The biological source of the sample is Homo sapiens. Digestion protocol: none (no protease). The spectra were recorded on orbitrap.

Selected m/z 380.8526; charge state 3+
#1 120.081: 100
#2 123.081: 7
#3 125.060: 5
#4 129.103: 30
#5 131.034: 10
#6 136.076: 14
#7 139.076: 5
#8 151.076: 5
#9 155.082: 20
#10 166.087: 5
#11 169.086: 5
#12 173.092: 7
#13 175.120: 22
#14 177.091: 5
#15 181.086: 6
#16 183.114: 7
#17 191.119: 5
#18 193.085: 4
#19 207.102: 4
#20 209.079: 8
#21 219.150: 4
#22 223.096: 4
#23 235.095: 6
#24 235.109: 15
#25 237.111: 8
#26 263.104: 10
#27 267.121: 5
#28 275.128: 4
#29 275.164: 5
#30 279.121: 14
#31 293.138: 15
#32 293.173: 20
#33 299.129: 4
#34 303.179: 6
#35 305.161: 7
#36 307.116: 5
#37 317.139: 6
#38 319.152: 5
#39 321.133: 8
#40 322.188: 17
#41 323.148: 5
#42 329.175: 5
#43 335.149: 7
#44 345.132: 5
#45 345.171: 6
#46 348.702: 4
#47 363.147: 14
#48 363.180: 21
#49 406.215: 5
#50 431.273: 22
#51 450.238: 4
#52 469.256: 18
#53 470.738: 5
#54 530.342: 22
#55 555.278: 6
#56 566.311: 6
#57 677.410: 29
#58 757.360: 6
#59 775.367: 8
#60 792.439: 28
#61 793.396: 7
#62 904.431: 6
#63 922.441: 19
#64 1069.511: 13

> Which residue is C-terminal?
F, phenylalanine.

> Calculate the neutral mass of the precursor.
From (m/z − 1.00728) × 3 we get 1139.536 Da.

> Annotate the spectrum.
120.081 F immonium
469.256 y3
1069.511 y8
173.092 a2
406.215 y6 2+
166.087 y1
470.738 y7 2+
348.702 y5 2+

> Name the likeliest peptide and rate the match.
AEEDRARFF
Estimated confidence: fairly high, 85%
Lower-ranked matches: AEEDRAFRF - very low, 15%
Two adjacent residues could be the other way round.

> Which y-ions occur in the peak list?
y1, y3, y5, y6, y7 and y8.